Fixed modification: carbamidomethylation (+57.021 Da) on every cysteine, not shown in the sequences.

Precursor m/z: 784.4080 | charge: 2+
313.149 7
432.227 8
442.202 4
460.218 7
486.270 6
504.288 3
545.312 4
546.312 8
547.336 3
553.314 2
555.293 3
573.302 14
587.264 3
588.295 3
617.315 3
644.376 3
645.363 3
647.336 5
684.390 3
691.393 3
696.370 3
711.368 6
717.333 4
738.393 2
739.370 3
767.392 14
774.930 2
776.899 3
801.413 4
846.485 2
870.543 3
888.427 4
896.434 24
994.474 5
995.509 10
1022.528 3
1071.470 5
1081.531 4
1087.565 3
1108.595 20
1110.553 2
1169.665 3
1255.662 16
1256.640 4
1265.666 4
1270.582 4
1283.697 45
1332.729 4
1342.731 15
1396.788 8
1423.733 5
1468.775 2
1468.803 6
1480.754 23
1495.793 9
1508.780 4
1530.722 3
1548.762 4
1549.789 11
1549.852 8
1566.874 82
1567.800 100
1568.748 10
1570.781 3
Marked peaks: 767.39 y7 | 896.43 y8 +E | 995.51 y9 +V | 1108.60 y10 +L | 1255.66 y11 +F | 1480.75 y14 +PGA | 313.15 b4 | 460.22 b5 +F | 573.30 b6 +L | 801.41 b8 +VE | 442.20 b5-H2O | 555.29 b6-H2O | 432.23 a5 | 1567.80 precursor | 486.27 int(PGAFL)
Candidate sequences:
1) SPGAFLVEGYTAEVK (prob. 0.90)
Modified residues: none
Matched intensity: 44%
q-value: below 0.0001
Protein: Peptidase C1A papain C-terminal domain-containing protein (D1632_06025, A0A3M7LAY4)
Species: Chryseobacterium nematophagum
Measured neutral mass: 1566.801 Da

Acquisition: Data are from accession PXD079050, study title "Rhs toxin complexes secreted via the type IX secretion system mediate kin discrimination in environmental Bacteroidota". Sampled organism(s): Chryseobacterium nematophagum. Sample conditions: material: culture supernatant (secreted proteins); genotype: wild type; time: overnight culture; extract: TCA precipitation. Protease: trypsin. What were the spectra measured on? timsTOF HT.